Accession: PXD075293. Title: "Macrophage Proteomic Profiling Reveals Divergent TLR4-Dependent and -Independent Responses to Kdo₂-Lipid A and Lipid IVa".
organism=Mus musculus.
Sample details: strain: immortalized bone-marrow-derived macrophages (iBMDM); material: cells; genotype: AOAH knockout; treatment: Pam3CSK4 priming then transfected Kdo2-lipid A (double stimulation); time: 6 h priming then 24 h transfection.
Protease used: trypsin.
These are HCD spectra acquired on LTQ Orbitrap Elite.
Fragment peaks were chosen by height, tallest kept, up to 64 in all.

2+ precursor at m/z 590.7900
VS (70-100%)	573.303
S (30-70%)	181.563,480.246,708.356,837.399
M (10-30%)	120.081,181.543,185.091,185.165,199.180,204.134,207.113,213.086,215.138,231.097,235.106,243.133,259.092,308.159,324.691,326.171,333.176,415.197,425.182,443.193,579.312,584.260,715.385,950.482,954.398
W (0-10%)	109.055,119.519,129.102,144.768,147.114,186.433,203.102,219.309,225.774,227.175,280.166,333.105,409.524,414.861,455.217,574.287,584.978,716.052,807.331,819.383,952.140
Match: ETLEEVFE(+57.02)K
Match confidence: 65%
Could also be: ETLEEVFEK(+57.02) 10%; something unlisted 25%
Peak labels, taking the likeliest candidate:
m/z 708.356: y5
m/z 480.246: y3
m/z 837.399: y6
m/z 579.312: y4
m/z 950.482: y7
m/z 231.097: b2
m/z 333.176: y2
m/z 326.171: b3-18
m/z 584.260: b5-18
m/z 213.086: b2-18
m/z 120.081: immonium F
m/z 819.383: y6-18
m/z 203.102: a2
m/z 455.217: b4-18
m/z 147.114: y1
m/z 129.102: y1-18